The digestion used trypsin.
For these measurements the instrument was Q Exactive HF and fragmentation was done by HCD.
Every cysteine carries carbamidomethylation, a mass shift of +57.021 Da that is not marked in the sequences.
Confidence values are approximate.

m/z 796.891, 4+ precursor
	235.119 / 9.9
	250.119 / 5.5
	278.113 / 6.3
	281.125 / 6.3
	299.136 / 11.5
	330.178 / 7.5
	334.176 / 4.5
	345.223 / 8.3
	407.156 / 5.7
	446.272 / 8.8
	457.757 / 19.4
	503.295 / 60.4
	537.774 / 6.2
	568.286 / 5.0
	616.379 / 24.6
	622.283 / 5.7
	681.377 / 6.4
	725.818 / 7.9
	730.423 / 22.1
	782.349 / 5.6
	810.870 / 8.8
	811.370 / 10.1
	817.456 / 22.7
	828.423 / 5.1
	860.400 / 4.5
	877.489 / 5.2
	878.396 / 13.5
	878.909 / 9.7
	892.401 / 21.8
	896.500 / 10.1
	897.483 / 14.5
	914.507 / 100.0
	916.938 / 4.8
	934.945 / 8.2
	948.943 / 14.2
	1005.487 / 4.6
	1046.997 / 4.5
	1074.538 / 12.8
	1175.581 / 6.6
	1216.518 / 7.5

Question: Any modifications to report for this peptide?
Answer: Yes, it bears oxidation on M7.

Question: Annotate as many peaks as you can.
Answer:
y(3)	345.223
y(4)	446.272
y(5)	503.295
y(6)	616.379
y(7)	730.423
y(8)	817.456
y(9)	914.507
y(9)++	457.757
y(10)	1074.538
y(10)++	537.774
y(11)	1175.581
b(3)	330.178
b(5)	622.283
b(9)	1216.518
b(11)++	725.818
b(12)++	782.349
b(13)++	810.870
b(14)++	892.401
b(15)++	948.943
b(16)++	1005.487
y(9)-H2O	896.500
y(9)-NH3	897.483
b(17)-H2O++	1046.997
internal PH	235.119
internal NY-CO	250.119
internal NY	278.113
internal PSN-H2O	281.125
internal PSN	299.136
internal LGY	334.176
internal NYE	407.156
internal PHLGY	568.286
internal PHLGYI	681.377
b(13)++ isotope	811.370

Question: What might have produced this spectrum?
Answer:
- SKNYEFM(+15.99)WNPHLGYILTCPSNLGTGLR (98%)

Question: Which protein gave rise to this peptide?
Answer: Creatine kinase B-type (CKB, A0ABI7XBY7), residues 349 to 375.

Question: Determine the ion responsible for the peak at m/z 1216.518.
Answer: The peak at m/z 1216.518 is b(9): the first 9 residues (SKNYEFMWN), charge 1+.

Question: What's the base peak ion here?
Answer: The peak at m/z 914.507 is y(9): the last 9 residues (PSNLGTGLR), charge 1+.

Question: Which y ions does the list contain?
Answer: y3, y4, y5, y6, y7, y8, y9, y10 and y11.